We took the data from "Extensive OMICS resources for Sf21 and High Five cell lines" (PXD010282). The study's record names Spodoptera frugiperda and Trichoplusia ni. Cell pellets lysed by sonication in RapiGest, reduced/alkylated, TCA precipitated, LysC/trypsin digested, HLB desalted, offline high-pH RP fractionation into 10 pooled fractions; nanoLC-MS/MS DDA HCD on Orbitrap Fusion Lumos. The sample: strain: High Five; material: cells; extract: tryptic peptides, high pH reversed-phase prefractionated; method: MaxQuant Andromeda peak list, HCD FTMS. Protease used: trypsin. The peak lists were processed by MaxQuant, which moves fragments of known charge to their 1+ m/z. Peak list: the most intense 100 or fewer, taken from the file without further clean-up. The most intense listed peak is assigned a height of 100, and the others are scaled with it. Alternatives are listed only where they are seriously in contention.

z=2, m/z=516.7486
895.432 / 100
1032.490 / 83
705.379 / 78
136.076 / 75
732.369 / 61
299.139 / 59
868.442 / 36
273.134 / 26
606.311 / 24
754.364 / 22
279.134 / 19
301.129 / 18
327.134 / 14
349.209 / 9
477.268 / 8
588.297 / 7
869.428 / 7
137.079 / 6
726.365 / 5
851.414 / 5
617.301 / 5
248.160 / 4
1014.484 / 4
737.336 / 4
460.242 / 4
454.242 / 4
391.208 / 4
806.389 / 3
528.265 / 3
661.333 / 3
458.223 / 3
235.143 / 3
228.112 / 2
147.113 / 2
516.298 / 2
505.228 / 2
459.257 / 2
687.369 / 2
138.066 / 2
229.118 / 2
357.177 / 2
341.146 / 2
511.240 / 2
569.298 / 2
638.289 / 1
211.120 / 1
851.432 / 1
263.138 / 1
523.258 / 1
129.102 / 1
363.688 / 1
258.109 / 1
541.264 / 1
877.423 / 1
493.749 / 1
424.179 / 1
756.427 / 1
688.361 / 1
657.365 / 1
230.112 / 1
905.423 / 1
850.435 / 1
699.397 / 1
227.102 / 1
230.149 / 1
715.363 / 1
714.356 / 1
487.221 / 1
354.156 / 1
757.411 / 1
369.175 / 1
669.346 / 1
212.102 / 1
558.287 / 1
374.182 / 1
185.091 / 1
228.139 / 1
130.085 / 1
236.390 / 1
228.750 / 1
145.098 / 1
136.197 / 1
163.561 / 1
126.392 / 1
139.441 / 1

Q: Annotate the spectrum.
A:
ion	m/z
y2 +PY	279.134
y4 +PE	505.228
y5 +R	661.333
y6 +A	732.369
y7 +Y	895.432
b2 +HY	301.129
b4 +AR	528.265
b6 +PE	754.364
b7 +P	851.414
y4-H2O	487.221
y6-H2O	714.356
y7-H2O	877.423
b3-H2O	354.156
b4-NH3	511.240
b6-NH3	737.336
b6-NH3²⁺	369.175
a2	273.134
a6	726.365
precursor	1032.490
internal-PE	227.102
internal-YAR	391.208
internal-ARPE	454.242
imm(Y)	136.076
imm(Y) M+1	137.079

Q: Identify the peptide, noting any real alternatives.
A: HYARPEPY
Estimated confidence: 0.99